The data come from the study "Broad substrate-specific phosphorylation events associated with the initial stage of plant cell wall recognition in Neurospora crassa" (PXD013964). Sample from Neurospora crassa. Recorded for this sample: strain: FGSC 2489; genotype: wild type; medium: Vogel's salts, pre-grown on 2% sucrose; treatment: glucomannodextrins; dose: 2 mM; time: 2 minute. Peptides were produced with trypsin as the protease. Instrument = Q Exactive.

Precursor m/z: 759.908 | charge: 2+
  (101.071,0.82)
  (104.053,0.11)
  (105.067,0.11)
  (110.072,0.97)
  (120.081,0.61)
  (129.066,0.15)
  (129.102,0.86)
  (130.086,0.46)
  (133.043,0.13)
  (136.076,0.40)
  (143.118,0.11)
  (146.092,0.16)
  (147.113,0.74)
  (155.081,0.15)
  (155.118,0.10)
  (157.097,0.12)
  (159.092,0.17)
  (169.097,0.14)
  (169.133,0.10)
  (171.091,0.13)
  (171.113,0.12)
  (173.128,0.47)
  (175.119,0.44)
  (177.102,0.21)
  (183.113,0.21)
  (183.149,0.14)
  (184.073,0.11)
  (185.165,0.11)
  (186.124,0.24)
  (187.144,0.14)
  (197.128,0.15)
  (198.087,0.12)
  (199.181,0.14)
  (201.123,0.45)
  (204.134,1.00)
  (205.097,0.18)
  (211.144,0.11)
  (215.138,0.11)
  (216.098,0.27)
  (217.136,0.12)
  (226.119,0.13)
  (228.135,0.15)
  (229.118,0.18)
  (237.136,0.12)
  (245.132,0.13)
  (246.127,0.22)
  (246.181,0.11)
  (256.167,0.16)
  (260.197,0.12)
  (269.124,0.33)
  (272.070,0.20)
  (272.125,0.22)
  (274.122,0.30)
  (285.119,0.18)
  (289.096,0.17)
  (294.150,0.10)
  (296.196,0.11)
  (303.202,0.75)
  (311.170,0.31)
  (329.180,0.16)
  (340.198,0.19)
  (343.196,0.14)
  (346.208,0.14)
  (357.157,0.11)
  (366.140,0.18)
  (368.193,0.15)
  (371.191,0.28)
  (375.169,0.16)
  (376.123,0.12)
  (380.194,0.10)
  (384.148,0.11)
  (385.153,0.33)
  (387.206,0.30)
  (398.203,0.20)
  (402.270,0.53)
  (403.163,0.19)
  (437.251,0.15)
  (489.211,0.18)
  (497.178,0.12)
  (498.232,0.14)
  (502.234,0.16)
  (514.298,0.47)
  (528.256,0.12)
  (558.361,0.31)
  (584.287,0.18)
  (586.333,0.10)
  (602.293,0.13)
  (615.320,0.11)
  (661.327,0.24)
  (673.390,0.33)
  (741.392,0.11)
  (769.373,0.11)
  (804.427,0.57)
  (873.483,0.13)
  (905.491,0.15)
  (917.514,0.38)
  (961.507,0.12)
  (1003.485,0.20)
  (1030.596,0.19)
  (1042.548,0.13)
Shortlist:
* LSQC(cam)LLMDGVVVGK	0.99
Modifications: carbamidomethylation on C4
Intensity explained: 45%
Cleavages seen: 11 of 13
Organism: Neurospora crassa
Measured neutral mass: 1517.801 Da
Assignments: y2 at 204.134, y1-H2O at 129.102, Q immonium at 101.071, y3 at 303.202, y1 at 147.113, y8 at 804.427, y4 at 402.270, a2 at 173.128, y1-NH3 at 130.086, b2 at 201.123, y9 at 917.514, y7 at 673.390, y6 at 558.361, b3-H2O at 311.170, internal-C(cam)LL at 387.206, internal-DGVV at 371.191, y2-H2O at 186.124, internal-DGV at 272.125, b2-H2O at 183.113, internal-MDGV at 403.163, y10 at 1030.596, b4 at 489.211, b5-H2O at 584.287, b3 at 329.180, internal-GVV at 256.167, C(cam) immonium at 133.043, b5 at 602.293, M immonium at 104.053